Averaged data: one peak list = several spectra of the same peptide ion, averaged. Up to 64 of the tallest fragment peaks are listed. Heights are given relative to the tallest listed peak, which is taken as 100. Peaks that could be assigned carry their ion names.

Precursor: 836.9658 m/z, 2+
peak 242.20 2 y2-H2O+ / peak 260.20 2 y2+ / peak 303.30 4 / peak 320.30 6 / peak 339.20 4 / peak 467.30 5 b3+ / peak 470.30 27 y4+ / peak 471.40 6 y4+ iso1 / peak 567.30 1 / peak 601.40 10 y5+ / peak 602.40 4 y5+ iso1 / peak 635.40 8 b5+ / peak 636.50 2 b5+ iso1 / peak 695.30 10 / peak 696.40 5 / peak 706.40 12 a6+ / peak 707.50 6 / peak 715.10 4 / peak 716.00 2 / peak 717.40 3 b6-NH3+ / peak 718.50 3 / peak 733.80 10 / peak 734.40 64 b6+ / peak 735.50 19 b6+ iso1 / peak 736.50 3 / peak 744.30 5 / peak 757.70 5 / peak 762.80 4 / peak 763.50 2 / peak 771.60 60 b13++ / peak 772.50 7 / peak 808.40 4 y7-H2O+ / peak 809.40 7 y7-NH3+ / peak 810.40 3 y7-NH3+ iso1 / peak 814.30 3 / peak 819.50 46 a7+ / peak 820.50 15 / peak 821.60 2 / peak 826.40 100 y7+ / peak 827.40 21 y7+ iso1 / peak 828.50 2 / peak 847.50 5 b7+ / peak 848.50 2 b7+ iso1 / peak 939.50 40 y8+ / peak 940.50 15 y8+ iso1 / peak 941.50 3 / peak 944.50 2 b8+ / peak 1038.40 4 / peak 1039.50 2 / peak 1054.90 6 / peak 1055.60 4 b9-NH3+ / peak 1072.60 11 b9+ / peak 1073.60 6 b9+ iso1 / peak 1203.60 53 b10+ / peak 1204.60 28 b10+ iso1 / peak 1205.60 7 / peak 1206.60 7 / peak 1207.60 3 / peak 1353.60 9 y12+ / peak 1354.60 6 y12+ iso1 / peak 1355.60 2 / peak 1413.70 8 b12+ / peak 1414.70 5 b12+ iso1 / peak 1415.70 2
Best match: YRFPAVLPQMPLQL
How sure: secure
Runners-up: none close
Mods: none | Source protein: Vitellogenin-2 (VTG2, P02845) | Residues: 287-300

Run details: Sample species: Gallus gallus. The fragments were produced by CID. Fragment m/z values are accurate only to about 0.5.